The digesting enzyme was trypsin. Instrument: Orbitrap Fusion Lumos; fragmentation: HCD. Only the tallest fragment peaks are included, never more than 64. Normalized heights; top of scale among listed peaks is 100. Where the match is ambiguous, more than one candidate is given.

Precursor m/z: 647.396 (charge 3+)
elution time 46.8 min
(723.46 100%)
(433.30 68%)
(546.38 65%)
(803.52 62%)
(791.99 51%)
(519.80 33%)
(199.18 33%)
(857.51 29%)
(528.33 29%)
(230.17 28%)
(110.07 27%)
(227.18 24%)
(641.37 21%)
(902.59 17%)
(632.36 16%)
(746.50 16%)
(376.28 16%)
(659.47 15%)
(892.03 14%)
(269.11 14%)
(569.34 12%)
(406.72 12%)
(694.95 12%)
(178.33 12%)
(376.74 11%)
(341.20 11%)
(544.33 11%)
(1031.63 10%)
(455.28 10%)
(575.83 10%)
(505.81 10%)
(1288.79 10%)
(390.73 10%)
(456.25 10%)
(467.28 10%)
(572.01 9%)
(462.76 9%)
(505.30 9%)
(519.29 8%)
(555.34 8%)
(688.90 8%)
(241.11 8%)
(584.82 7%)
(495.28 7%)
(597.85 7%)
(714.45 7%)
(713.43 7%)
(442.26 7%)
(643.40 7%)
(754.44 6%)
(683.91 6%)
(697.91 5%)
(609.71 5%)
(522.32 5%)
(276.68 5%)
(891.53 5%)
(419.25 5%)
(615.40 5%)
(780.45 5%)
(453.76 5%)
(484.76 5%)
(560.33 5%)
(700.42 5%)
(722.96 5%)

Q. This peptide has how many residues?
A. A total of 14 residues.

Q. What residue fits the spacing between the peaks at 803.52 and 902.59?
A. The gap is 99.07, which matches valine (V), residue mass 99.07.

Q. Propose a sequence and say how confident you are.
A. LLMHGK(+229.16)EVGSIIGK(+229.16)
Est. probability: 99%

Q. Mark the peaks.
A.
- immonium H, 110.07
- a2+, 199.18
- b2+, 227.18
- tag ion, 230.17
- int(MH-CO), 241.11
- int(MH), 269.11
- y1+, 376.28
- y2+, 433.30
- b6++, 455.28
- a4+, 467.28
- b4+, 495.28
- b7++, 519.80
- y11+++, 528.33
- int(GK(+229.16)E), 544.33
- y3+, 546.38
- b8-H2O++, 560.33
- b8++, 569.34
- y12+++, 572.01
- b9++, 597.85
- y13+++, 609.71
- b10-H2O++, 632.36
- b10++, 641.37
- int(GK(+229.16)EV), 643.40
- y4+, 659.47
- b11-H2O++, 688.90
- y9++, 694.95
- b11++, 697.91
- y10-H2O++, 714.45
- y10++, 723.46
- y5+, 746.50
- b12++, 754.44
- y11++, 791.99
- y6+, 803.52
- y12++, 857.51
- y7+, 902.59
- y8+, 1031.63